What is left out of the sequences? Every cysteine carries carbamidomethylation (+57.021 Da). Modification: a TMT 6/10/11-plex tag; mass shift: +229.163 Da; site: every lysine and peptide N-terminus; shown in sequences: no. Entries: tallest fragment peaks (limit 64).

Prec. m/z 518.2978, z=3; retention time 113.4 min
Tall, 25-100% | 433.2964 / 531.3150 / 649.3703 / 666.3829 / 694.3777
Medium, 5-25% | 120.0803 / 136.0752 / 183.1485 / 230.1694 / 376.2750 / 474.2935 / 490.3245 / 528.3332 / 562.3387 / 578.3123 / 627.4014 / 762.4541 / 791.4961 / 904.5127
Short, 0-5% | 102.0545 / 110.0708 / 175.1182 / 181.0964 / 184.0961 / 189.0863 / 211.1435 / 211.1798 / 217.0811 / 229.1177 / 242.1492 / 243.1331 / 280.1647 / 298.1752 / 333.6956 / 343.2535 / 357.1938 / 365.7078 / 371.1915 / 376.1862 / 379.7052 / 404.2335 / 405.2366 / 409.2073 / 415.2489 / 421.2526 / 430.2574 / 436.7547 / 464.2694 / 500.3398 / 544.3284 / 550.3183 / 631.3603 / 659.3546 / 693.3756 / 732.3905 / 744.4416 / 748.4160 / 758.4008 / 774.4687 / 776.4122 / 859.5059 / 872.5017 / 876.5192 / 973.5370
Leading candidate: LMGYPLSEGK - firm
Mods: only the fixed ones | Molecular formula: C65[13C]8H119N13[15N]2O19S | Calculated mass: 1551.8736 Da | Intensity explained: 73% | Order not fixed by the main ion series: none
Fragment matches:
y1 376.2750
y2 433.2964
y3 562.3387
y4 649.3703
y5 762.4541
y6 859.5059
y6++ 430.2574
b1 343.2535
b2 474.2935
b3 531.3150
b4 694.3777
b6 904.5127
y3-H2O 544.3284
y4-H2O 631.3603
y5-H2O 744.4416
y6-H2O++ 421.2526
b7-H2O 973.5370
a4 666.3829
a6 876.5192
int(PL-CO) 183.1485
int(SE-CO) 189.0863
int(PL) 211.1435
int(SE) 217.0811
int(PLS-H2O) 280.1647
int(PLS) 298.1752
immonium E 102.0545
immonium Y 136.0752
tag ion 230.1694

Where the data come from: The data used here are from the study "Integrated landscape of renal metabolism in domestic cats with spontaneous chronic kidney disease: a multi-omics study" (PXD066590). The sample was obtained from Felis catus. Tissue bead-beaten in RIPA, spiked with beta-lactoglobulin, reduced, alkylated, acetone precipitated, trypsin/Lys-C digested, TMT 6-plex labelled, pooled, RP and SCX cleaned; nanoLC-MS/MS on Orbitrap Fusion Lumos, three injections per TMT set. Conditions of this sample: material: kidney cortex. Enzyme: trypsin. Which instrument? Orbitrap Fusion Lumos.